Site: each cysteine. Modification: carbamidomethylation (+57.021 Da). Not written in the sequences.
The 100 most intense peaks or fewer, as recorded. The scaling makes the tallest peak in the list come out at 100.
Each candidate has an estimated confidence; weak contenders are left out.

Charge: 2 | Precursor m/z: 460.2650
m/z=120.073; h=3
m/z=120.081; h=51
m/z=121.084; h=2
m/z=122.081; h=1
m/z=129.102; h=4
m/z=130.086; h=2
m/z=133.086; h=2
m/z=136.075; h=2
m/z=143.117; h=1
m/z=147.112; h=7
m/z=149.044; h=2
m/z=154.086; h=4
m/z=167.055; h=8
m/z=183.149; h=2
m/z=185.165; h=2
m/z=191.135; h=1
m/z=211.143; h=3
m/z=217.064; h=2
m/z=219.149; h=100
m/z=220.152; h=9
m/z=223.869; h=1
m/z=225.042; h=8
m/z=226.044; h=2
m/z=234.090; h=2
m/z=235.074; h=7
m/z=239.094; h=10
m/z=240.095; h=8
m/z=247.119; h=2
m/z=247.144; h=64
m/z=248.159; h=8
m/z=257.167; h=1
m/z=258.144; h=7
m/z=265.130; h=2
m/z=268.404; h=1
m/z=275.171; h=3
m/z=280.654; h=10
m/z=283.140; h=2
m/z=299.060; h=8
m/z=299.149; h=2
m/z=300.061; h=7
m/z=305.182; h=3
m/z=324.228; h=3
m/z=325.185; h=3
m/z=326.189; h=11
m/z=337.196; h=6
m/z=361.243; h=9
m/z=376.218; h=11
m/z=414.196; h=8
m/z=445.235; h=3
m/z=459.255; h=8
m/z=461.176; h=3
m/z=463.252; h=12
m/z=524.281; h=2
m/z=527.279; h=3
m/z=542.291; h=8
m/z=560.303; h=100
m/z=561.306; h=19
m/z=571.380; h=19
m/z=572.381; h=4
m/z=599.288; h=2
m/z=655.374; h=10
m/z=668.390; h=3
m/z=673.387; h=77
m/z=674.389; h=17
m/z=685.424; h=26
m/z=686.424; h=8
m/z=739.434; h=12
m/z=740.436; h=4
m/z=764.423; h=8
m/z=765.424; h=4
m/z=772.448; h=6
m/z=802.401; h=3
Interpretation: FVLPSTQK, probability 99%
PTMs: none
Precursor mass error: -2.2 ppm
Explained intensity: 70%
Backbone bonds with an ion: 7 of 7
Organism: Homo sapiens
Assigned peaks:
mz,ion
120.081,imm F
121.084,imm F isotope
129.102,y1-H2O
130.086,y1-NH3
147.112,y1
183.149,internal-LP-CO
211.143,internal-LP
219.149,a2
220.152,a2 isotope
247.144,b2
258.144,y2-NH3
275.171,y2
280.654,y5^2+
337.196,y6^2+
376.218,y3
414.196,internal-PSTQ
445.235,y4-H2O
463.252,y4
542.291,y5-H2O
560.303,y5
561.306,y5 isotope
655.374,y6-H2O
673.387,y6
674.389,y6 isotope
772.448,y7

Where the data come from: organism=Homo sapiens. Fragmented using HCD.